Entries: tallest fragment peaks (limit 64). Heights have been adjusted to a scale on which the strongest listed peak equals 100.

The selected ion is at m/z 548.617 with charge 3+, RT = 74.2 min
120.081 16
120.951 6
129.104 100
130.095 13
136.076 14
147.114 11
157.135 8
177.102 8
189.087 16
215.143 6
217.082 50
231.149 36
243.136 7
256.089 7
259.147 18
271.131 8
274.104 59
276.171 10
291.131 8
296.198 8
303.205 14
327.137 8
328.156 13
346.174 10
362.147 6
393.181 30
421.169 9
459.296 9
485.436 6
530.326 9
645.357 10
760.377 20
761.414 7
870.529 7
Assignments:
m/z 147.114: y1 +K
m/z 303.205: y3 +GV
m/z 459.296: y5 +GV
m/z 530.326: y6 +A
m/z 645.357: y7 +D
m/z 760.377: y8 +D
m/z 215.143: b2 +LT
m/z 129.104: y1-H2O
m/z 296.198: b3-H2O
m/z 136.076: immonium Y
ID: LTVYYMIDDAGVGVK
Estimated confidence: 99%
Mods: none; Chemical formula: C75H118N16O23S; Intensity explained: 35%; Bonds covered: 7 of 14; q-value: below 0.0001; From protein: Conserved domain protein (SP_1363, A0A0H2UQG8); Position in protein: 131-145; Order taken from the database: L1-T2, V3-I7, G11-V12, G13-V14

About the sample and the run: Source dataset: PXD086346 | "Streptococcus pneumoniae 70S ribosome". Organism of origin: Streptococcus pneumoniae TIGR4. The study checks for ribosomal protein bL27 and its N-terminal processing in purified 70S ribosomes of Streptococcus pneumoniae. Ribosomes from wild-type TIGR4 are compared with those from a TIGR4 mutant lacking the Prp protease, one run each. The sample: strain: TIGR4; material: purified 70S ribosome; genotype: wild type; extract: in-gel trypsin digest, three gel slices. The protease here was trypsin. Recorded on Q Exactive HF.